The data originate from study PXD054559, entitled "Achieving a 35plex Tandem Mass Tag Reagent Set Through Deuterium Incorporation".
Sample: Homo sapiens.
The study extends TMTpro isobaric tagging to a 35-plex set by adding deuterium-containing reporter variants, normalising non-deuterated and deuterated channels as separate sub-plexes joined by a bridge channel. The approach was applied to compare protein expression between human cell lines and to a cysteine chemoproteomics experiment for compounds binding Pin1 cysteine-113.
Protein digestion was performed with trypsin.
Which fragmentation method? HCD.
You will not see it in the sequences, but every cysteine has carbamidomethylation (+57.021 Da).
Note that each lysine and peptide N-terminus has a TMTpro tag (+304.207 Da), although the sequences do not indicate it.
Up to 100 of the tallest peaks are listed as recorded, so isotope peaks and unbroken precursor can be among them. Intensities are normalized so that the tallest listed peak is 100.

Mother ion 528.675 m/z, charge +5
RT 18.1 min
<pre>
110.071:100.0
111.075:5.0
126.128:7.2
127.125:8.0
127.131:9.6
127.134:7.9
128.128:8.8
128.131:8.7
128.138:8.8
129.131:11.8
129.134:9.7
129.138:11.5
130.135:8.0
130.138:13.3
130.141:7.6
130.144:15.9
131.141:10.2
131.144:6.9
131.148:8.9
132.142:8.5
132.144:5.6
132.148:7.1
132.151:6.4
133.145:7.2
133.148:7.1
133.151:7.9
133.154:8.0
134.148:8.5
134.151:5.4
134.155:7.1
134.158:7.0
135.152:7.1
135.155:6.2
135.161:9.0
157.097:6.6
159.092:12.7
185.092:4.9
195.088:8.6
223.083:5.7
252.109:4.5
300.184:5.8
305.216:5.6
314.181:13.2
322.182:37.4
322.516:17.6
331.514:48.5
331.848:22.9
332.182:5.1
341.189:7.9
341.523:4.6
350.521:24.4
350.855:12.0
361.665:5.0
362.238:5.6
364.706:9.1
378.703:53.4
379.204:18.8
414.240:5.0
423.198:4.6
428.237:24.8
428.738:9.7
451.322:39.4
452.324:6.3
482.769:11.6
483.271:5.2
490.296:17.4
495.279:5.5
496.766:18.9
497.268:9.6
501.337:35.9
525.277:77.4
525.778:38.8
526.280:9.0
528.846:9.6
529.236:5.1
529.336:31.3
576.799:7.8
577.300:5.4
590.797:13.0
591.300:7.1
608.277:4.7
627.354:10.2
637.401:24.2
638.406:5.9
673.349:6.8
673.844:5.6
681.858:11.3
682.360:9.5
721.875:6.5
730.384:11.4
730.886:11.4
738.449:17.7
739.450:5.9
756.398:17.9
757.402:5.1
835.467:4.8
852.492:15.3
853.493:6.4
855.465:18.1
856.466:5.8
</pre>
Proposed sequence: GQHEVHGMPSANTHNTWK [firm]
Calculated mass: 2638.3320 Da | Share of listed intensity explained: 84% | Backbone bonds with an ion: 14 of 17 | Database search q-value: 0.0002 | Measured neutral mass: 2638.339 Da | Residues whose order the peaks leave open: S10-T13
Labelled peaks: 451.322 (y1) | 637.401 (y2) | 738.449 (y3) | 852.492 (y4) | 495.279 (y5^2) | 681.858 (y9^2) | 730.384 (y10^2) | 362.238 (b1) | 490.296 (b2) | 627.354 (b3) | 314.181 (b3^2) | 756.398 (b4) | 378.703 (b4^2) | 855.465 (b5) | 428.237 (b5^2) | 496.766 (b6^2) | 331.514 (b6^3) | 525.277 (b7^2) | 350.521 (b7^3) | 590.797 (b8^2) | 835.467 (y4-NH3) | 673.349 (y9-NH3^2) | 721.875 (y10-NH3^2) | 157.097 (int PS-CO) | 185.092 (int PS) | 195.088 (int HG) | 252.109 (int HN) | 423.198 (int EVHG) | 608.277 (int PSANTH) | 110.071 (H immonium) | 159.092 (W immonium) | 305.216 (cleaved tag) | 126.128 (reporter ion) | 127.125 (reporter ion) | 127.131 (reporter ion) | 127.134 (reporter ion) | 128.128 (reporter ion) | 128.131 (reporter ion) | 128.138 (reporter ion) | 129.131 (reporter ion) | 129.134 (reporter ion) | 129.138 (reporter ion) | 130.135 (reporter ion) | 130.138 (reporter ion) | 130.141 (reporter ion) | 130.144 (reporter ion) | 131.141 (reporter ion) | 131.144 (reporter ion) | 131.148 (reporter ion) | 132.142 (reporter ion) | 132.144 (reporter ion) | 132.148 (reporter ion) | 132.151 (reporter ion) | 133.145 (reporter ion) | 133.148 (reporter ion) | 133.151 (reporter ion) | 133.154 (reporter ion) | 134.148 (reporter ion) | 134.151 (reporter ion) | 134.155 (reporter ion) | 134.158 (reporter ion) | 135.152 (reporter ion) | 135.155 (reporter ion) | 135.161 (reporter ion) | 111.075 (H immonium 13C) | 331.848 (b6^3 13C) | 332.182 (b6^3 13C2) | 350.855 (b7^3 13C) | 379.204 (b4^2 13C) | 428.738 (b5^2 13C) | 452.324 (y1 13C) | 497.268 (b6^2 13C) | 525.778 (b7^2 13C) | 526.280 (b7^2 13C2) | 591.300 (b8^2 13C) | 638.406 (y2 13C) | 682.360 (y9^2 13C) | 730.886 (y10^2 13C) | 739.450 (y3 13C) | 757.402 (b4 13C) | 853.493 (y4 13C) | 856.466 (b5 13C)